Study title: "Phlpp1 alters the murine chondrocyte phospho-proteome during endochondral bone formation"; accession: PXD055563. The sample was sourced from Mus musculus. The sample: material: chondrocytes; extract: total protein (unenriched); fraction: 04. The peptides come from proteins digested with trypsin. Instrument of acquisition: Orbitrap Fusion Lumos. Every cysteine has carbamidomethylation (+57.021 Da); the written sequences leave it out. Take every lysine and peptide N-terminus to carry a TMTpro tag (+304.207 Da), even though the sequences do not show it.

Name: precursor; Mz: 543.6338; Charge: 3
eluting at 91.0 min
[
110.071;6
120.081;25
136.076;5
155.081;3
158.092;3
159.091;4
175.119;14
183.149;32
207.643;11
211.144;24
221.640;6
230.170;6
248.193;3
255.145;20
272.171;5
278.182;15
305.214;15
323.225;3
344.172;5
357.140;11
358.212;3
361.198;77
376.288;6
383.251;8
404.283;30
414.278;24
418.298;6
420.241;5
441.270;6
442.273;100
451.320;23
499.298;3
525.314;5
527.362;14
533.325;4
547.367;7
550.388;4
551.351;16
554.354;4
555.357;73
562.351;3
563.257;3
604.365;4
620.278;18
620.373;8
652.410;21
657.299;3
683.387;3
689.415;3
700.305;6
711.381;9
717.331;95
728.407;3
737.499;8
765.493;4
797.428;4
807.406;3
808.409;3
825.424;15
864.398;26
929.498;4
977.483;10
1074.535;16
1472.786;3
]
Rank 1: HIPLFPGSDWR
P(correct): 99%
Other contenders: n/a
PTMs: only the fixed ones | Monoisotopic mass: 1627.8796 Da | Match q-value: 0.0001 | Protein match: DNA (cytosine-5)-methyltransferase 1 (Dnmt1, P13864) | Position in protein: 1430-1440 | Observed mass: 1627.880 Da
Fragment ions: 110.071 = Imm-H, 120.081 = Imm-F, 155.081 = internal PG, 158.092 = y1-NH3, 159.091 = Imm-W, 175.119 = y1, 183.149 = internal IP-CO, 211.144 = internal IP, 221.640 = b1^2, 278.182 = b2^2, 305.214 = whole tag, 344.172 = y2-NH3, 357.140 = internal PGSD, 358.212 = internal PLF, 361.198 = y2, 383.251 = b4^2, 414.278 = a1, 442.273 = b1, 527.362 = a2, 555.357 = b2, 563.257 = y4, 620.278 = y5, 652.410 = b3, 700.305 = y6-NH3, 717.331 = y6, 737.499 = a4, 765.493 = b4, 864.398 = y7, 977.483 = y8, 1074.535 = y9